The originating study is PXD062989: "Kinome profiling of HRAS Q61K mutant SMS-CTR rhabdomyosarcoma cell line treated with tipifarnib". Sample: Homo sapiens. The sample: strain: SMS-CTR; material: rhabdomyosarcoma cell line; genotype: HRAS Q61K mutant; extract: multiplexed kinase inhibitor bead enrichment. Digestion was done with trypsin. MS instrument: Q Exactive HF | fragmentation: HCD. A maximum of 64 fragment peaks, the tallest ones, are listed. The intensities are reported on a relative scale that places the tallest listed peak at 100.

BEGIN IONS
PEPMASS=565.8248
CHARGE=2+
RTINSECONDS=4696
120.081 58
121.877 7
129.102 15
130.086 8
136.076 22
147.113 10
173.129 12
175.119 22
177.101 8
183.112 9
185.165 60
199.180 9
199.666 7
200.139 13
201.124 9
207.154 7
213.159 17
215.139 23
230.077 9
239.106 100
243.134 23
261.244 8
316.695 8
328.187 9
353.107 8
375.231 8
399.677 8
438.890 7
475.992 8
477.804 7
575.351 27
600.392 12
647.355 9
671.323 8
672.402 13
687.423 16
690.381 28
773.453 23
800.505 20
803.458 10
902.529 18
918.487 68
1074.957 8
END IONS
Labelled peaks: y1 (175.119); a2 (185.165); b2 (213.159); b3 (328.187); y3 (375.231); y5 (575.351); y6 (690.381); y7 (803.458); y8 (918.487)
Suggested sequence: LVDIDLSSLR, firm, 99%
Mods: none
Calculated monoisotopic mass: 1129.6343 Da
Error: +0.7 ppm
Share of listed intensity explained: 32%
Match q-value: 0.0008
Precursor neutral mass: 1129.635 Da
Cleavage: one end was not made by the enzyme